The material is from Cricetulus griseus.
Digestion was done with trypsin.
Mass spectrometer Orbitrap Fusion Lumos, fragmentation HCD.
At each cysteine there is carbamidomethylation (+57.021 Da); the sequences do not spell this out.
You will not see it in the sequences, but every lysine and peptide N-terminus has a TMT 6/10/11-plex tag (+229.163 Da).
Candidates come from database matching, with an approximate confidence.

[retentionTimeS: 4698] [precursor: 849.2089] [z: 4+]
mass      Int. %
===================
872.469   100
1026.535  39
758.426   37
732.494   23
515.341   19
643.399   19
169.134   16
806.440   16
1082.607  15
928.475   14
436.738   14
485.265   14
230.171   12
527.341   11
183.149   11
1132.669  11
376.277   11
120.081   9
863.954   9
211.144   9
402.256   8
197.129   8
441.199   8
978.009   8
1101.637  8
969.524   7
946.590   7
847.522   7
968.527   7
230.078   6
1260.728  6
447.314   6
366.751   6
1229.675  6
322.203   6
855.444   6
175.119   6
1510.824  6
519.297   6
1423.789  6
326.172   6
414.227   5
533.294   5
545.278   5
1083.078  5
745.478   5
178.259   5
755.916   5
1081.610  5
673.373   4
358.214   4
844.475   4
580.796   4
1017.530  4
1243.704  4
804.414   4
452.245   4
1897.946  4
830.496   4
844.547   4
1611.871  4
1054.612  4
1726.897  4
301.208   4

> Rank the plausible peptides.
* ATLQDNPLFLPVEDTSYQWVDSLKR (confidence 0.99)

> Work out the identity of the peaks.
175.119 is y1; 732.494 is y4; 366.751 is y4++; 847.522 is y5; 946.590 is y6; 1132.669 is y7; 1260.728 is y8; 1423.789 is y9; 1510.824 is y10; 755.916 is y10++; 1611.871 is y11; 806.440 is y11++; 1726.897 is y12; 863.954 is y12++; 928.475 is y13++; 978.009 is y14++; 1026.535 is y15++; 1083.078 is y16++; 301.208 is b1; 402.256 is b2; 515.341 is b3; 643.399 is b4; 758.426 is b5; 872.469 is b6; 969.524 is b7; 1082.607 is b8; 1229.675 is b9; 830.496 is y5-NH3; 1243.704 is y8-NH3; 1017.530 is y15-H2O++; 855.444 is b6-NH3; 844.475 is a6; 1054.612 is a8; 169.134 is int. PV-CO; 183.149 is int. PL-CO; 197.129 is int. PV; 211.144 is int. PL; 230.078 is int. DN; 326.172 is int. PVE; 358.214 is int. PLF; 441.199 is int. PVED; 120.081 is immonium F; 230.171 is intact tag

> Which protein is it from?
Fatty acid synthase (Fasn, G3GXD7), residues 1399 to 1423; the same sequence is also encoded elsewhere (other genes: 1).

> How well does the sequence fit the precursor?
The calculated value is m/z 849.2078, and the resulting error is +1.3 ppm.

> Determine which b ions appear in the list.
b1, b2, b3, b4, b5, b6, b7, b8 and b9.

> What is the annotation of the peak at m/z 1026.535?
Identity of m/z 1026.535: y15++ - the last 15 residues (PVEDTSYQWVDSLKR), charge 2+.